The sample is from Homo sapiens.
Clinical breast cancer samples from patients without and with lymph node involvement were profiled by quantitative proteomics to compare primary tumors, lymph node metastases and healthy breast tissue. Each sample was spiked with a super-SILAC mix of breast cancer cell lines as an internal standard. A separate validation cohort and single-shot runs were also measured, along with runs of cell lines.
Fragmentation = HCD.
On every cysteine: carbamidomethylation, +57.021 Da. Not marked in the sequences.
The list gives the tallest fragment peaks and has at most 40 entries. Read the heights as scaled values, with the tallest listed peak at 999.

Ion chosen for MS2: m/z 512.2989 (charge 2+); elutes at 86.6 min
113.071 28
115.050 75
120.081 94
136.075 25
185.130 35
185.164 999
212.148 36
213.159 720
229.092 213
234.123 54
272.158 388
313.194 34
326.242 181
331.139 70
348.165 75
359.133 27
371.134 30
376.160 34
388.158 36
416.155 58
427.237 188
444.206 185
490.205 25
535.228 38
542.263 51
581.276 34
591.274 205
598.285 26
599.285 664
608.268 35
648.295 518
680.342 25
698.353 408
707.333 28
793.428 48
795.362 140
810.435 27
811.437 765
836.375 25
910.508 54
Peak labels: 427.24 is y5-H2O; 185.13 is a2
Hits: {"(+42.01)-AVLVGPPSGGK": "45%", "AVLVGPPSGGK(+42.01)": "15%"}
Localization is not certain.